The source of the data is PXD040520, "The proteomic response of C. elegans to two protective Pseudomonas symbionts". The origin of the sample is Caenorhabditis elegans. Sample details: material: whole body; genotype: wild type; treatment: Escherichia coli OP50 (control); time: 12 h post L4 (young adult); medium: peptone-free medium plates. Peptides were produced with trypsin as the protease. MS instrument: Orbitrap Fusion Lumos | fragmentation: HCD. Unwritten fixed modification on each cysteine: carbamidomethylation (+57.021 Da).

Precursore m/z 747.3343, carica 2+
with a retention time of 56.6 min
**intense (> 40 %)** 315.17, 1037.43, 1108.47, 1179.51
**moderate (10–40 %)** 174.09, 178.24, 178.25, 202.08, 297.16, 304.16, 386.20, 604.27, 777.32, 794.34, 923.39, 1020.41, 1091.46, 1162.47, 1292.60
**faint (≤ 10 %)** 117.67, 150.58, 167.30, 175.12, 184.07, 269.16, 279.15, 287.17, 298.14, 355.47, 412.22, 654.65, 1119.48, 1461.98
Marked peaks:
- 174.09: a2
- 175.12: y1
- 184.07: b2-H2O
- 202.08: b2
- 287.17: a3
- 297.16: b3-H2O
- 298.14: b3-NH3
- 304.16: y2
- 315.17: b3
- 386.20: b4
- 604.27: y5
- 777.32: y6-NH3
- 794.34: y6
- 923.39: y7
- 1020.41: y8-NH3
- 1037.43: y8
- 1108.47: y9
- 1162.47: y10-NH3
- 1179.51: y10
Putative peptide: NSLAANEW[Trp->Kynurenin]GNEER
Confidence: probable, 90%
Modified residues: oxidation to kynurenine on W8 | Elemental formula: C60H92N20O25 | Calculated monoisotopic mass: 1492.6542 Da | Precursor mass error: -0.1 ppm | Share of listed intensity explained: 82% | Protein match: 32 kDa beta-galactoside-binding lectin (lec-1, P36573) | Location: 206-218 | Organism: Caenorhabditis elegans | Neutral mass: 1492.654 Da | Order not fixed by the main ion series: N1-S2, G9-E11